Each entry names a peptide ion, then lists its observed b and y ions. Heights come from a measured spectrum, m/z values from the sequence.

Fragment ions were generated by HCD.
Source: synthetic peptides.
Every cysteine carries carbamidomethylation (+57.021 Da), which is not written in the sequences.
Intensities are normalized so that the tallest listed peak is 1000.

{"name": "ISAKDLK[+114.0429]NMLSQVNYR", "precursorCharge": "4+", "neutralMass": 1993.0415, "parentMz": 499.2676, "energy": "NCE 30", "mass": [175.119, 201.123, 276.150, 338.182, 340.180, 372.534, 452.225, 492.777, 515.282, 551.294, 558.297, 614.840, 628.366, 658.356, 679.352, 722.385, 766.384, 870.504, 879.468, 984.547, 1115.588, 1228.672], "ab": [160, 220, 40, 190, 30, 30, 1000, 60, 120, 930, 230, 100, 120, 40, 310, 60, 760, 70, 120, 60, 70, 40], "label": ["y1", "b2", "y4++", "y2", "y5++", "b9+++", "y3", "b8++", "b5", "y4", "b9++", "b10++", "b6", "b11++", "y5", "b12++", "y6", "b7", "y7", "b8", "b9", "b10"]}

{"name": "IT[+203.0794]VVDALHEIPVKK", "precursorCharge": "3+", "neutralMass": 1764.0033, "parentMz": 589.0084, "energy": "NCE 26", "mass": [147.113, 275.208, 471.329, 584.413, 624.869, 674.403, 713.456, 850.515, 963.599, 1034.636, 1149.663, 1248.731], "ab": [130, 180, 580, 60, 310, 1000, 60, 250, 60, 70, 150, 130], "label": ["y1", "y2", "y4", "y5", "y11++", "y12++", "y6", "y7", "y8", "y9", "y10", "y11"]}

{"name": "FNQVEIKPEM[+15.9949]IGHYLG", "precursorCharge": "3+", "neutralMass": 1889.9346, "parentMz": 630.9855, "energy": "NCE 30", "mass": [189.123, 262.119, 352.187, 390.177, 489.246, 516.745, 546.267, 580.792, 637.334, 659.351, 701.855, 751.390, 770.385, 815.419, 872.440, 1032.482, 1160.577], "ab": [320, 1000, 100, 690, 270, 220, 230, 390, 350, 110, 570, 640, 180, 270, 220, 820, 90], "label": ["y2", "b2", "y3", "b3", "y4", "y9++", "y5", "y10++", "y11++", "y6", "y12++", "y13++", "b13++", "y14++", "y15++", "y9", "y10"]}

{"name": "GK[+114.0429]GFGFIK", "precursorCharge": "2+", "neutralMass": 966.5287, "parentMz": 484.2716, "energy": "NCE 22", "mass": [147.113, 260.197, 300.167, 357.188, 407.265, 455.761, 464.287, 504.257, 561.278, 611.355, 668.377, 708.346, 821.430], "ab": [230, 110, 460, 50, 20, 880, 120, 60, 20, 80, 1000, 80, 140], "label": ["y1", "y2", "b2", "b3", "y3", "y7++", "y4", "b4", "b5", "y5", "y6", "b6", "b7"]}

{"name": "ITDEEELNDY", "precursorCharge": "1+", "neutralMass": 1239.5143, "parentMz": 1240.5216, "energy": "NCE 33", "mass": [182.081, 215.139, 297.108, 330.166, 411.151, 459.209, 524.235, 588.251, 653.278, 717.294, 830.378, 944.421, 1059.448], "ab": [70, 590, 160, 510, 230, 720, 120, 890, 90, 1000, 130, 40, 30], "label": ["y1", "b2", "y2", "b3", "y3", "b4", "y4", "b5", "y5", "b6", "b7", "b8", "b9"]}